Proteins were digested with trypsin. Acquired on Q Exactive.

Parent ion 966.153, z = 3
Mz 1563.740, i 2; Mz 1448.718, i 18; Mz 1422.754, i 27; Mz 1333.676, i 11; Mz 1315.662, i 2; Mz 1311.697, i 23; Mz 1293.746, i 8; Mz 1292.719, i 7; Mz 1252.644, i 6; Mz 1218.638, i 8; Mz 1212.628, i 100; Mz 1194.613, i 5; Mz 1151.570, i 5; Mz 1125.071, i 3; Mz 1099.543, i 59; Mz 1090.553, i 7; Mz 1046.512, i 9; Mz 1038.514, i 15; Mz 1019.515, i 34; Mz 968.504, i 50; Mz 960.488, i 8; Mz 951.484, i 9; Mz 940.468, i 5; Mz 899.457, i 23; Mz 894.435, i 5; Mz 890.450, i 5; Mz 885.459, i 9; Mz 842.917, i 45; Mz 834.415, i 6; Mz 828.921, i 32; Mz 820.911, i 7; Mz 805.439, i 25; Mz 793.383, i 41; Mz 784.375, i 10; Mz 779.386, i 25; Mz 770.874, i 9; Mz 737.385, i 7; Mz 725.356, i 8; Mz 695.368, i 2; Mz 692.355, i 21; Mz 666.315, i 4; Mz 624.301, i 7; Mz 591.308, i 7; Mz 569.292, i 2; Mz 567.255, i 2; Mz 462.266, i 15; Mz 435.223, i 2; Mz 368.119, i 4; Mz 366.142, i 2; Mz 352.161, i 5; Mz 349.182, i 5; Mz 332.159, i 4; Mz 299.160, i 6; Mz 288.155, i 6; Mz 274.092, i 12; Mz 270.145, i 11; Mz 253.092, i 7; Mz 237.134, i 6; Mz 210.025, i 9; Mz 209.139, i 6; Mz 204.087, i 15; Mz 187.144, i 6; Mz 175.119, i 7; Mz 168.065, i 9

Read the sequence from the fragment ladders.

Precursor neutral mass is 2895.437 Da (m/z 966.153, charge state 3+).

From a start of water plus a proton (19.018), the y ions read from the C-terminal end:
y1 175.119: +156.101 = R
y3 349.182: +174.063 = possibly S + S
y4 462.266: +113.084 = L/I
y5 591.308: +129.042 = E
y6 692.355: +101.047 = T
y7 805.439: +113.084 = L/I
y8 968.504: +163.065 = Y
y9 1099.543: +131.039 = M
y10 1212.628: +113.085 = L/I
y11 1311.697: +99.069 = V
From the final y ion to the whole peptide (MH+): 1584.75 = a gap, not read here

We read the b series from the N-terminus, starting from a proton (1.007):
b? 288.155: +287.148 = a gap that may be M + R (this step gives no order)
b? 435.223: +147.068 = F
b? 1019.515: +584.292 = a gap, not read here
b? 1090.553: +71.038 = A
b? 1218.638: +128.085 = K
b? 1333.676: +115.038 = D

The complement of y 1311.697 lies 252.08 from b 1333.676: a gap that may be D + H (this step gives no order)

So far the sequence reads <287.148>F<584.292>AKD<252.08>VLMYLTEL<174.063>R, with masses in place of the unread parts. Mass does not tell L from I, so L stands for either.

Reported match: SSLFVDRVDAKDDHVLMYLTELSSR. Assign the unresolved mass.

SSL accounts for the 287.148 gap (calc. 287.148).
VDRVD accounts for the 584.292 gap (calc. 584.292).
DH accounts for the 252.08 gap (calc. 252.086).
SS accounts for the 174.063 gap (calc. 174.064).
The whole peptide comes to 2895.444 Da, against 2895.437 measured.

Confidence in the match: firm, 99%
Fragment annotation: 1212.63 y10, 1099.54 y9, 968.50 y8, 842.92 b15^2, 793.38 b14^2, 1019.52 b9, 805.44 y7, 1311.70 y11, 899.46 b16^2, 692.36 y6, 1448.72 precursor^2, 462.27 y4, 270.15 b3-H2O, 1333.68 b12, 784.38 b14-H2O^2, 951.48 y8-NH3, 1046.51 b18^2, 1218.64 b11, 591.31 y5, 253.09 internal DH, 1090.55 b10, 175.12 y1, 237.13 internal HV, 288.16 b3, 209.14 internal HV-CO, 890.45 b16-H2O^2, 352.16 internal DHV, 349.18 y3, 1194.61 y10-H2O, 368.12 internal DDH, 332.16 y3-NH3, 435.22 b4, 1315.66 b12-H2O